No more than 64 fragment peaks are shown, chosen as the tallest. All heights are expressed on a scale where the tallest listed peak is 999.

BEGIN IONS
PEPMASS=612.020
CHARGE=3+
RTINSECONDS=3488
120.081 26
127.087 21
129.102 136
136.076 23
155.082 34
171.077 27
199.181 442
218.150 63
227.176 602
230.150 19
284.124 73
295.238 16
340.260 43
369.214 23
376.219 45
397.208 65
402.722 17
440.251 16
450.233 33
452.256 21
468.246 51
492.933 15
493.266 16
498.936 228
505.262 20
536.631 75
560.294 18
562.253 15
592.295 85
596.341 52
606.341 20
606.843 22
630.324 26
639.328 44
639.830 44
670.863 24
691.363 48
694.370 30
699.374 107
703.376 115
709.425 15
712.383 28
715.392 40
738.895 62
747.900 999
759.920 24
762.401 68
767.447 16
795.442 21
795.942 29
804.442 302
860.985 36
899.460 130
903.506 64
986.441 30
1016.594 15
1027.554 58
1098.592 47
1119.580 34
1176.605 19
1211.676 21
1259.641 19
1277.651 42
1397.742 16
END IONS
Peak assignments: 218.150 (y2 +KA); 376.219 (y4 +GT); 505.262 (y5 +E); 592.295 (y6 +S); 691.363 (y7 +V); 762.401 (y8 +A); 899.460 (y9 +H); 450.233 (y9(2+)); 1027.554 (y10 +K); 1098.592 (y11 +A); 1211.676 (y12 +L); 606.341 (y12(2+)); 670.863 (y13(2+) +E); 1397.742 (y14 +G); 699.374 (y14(2+)); 747.900 (y15(2+) +P); 498.936 (y15(3+)); 804.442 (y16(2+) +L); 536.631 (y16(3+)); 860.985 (y17(2+) +L); 227.176 (b2 +LL); 340.260 (b3 +L); 738.895 (y15-H2O(2+)); 795.442 (y16-H2O(2+)); 199.181 (a2); 127.087 (int(PG-CO)); 155.082 (int(PG)); 230.150 (int(TK)); 284.124 (int(PGE)); 397.208 (int(LPGE)); 468.246 (int(PGELA)); 596.341 (int(PGELAK)); 606.843 (y12(2+) M+1); 795.942 (y16-H2O(2+) M+1)
Sequences that fit: {"LLLPGELAKHAVSEGTKA": "very strong"}
Chemical formula: C82H140N22O25 | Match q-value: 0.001 | Residues the ladder does not order: G15-T16, K17-A18

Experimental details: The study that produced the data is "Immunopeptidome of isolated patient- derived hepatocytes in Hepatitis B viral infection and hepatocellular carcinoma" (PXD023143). The material is from Homo sapiens. HLA-I immunoprecipitation from isolated hepatocytes; peptides eluted with 0.15% TFA, 10 kDa filtered, C18/HLB desalted; nanoLC (50 cm C18, 2 h gradient) on Orbitrap Fusion Lumos, positive mode, DDA with HCD fragmentation. Sample details: extract: HLA-I bound peptides (immunoprecipitation). Protease: none. Fragmentation by HCD; spectra measured on Orbitrap Fusion Lumos.